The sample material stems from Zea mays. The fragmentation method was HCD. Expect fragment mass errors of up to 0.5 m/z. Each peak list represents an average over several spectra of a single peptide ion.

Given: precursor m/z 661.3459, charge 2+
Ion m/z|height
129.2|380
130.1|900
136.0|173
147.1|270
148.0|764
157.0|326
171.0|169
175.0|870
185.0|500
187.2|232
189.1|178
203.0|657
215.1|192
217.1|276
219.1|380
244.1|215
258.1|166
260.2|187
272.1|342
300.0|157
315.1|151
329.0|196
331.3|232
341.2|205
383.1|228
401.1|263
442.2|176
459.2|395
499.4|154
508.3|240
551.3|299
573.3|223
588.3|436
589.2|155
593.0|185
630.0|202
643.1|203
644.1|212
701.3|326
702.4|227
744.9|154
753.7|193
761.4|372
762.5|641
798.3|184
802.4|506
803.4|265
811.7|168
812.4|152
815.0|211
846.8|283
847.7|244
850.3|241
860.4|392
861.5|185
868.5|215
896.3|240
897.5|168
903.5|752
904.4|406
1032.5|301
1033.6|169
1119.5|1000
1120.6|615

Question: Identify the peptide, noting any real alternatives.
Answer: TTSETTLEQAIK, 0.99

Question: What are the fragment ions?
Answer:
* 147.1 = y1
* 175.0 = a2
* 185.0 = b2-18
* 203.0 = b2
* 260.2 = y2
* 272.1 = b3-18
* 331.3 = y3
* 401.1 = b4-18
* 442.2 = y4-17
* 459.2 = y4
* 588.3 = y5
* 589.2 = y5+i
* 701.3 = y6
* 802.4 = y7
* 803.4 = y7+i
* 903.5 = y8
* 904.4 = y8+i
* 1032.5 = y9
* 1033.6 = y9+i
* 1119.5 = y10
* 1120.6 = y10+i

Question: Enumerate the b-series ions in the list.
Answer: b2.

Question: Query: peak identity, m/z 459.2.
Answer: The peak at m/z 459.2 is assigned to y4, which represents the last 4 residues (QAIK), charge 1+.

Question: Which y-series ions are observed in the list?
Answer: y1, y2, y3, y4, y5, y6, y7, y8, y9 and y10.